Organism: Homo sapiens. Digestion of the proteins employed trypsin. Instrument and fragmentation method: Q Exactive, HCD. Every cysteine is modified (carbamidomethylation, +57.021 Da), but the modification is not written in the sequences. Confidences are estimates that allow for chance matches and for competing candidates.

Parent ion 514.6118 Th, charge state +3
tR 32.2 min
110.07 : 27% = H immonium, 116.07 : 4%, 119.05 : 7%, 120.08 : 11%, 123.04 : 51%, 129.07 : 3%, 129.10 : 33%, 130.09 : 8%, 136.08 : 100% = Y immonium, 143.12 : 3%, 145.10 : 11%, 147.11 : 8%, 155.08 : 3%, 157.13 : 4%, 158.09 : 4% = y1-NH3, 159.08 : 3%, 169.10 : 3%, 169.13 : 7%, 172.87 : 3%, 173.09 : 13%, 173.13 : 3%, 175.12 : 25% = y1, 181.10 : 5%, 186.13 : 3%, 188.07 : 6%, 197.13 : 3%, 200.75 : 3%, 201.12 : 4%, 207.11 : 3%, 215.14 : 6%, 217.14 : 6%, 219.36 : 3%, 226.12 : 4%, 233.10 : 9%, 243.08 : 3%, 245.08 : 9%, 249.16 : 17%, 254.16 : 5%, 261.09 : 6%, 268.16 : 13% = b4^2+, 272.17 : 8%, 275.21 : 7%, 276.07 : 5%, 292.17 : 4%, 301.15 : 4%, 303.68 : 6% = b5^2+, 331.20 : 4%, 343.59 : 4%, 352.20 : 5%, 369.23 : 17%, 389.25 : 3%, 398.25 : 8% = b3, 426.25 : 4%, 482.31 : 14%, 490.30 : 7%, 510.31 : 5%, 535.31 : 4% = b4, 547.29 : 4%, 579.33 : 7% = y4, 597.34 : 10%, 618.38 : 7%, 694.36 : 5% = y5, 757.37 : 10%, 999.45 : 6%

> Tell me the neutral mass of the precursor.
Subtract 1.00728 from the m/z and multiply the result by 3: 1540.814 Da.

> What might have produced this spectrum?
1. RLQHALEDQIYR	99%
Probable second peptide in the scan: TAVCDIPPR/2 at m/z 514.76, with b2 173.09, y2 272.17, y3 369.23, y4 482.31, y5 597.34, y6 757.37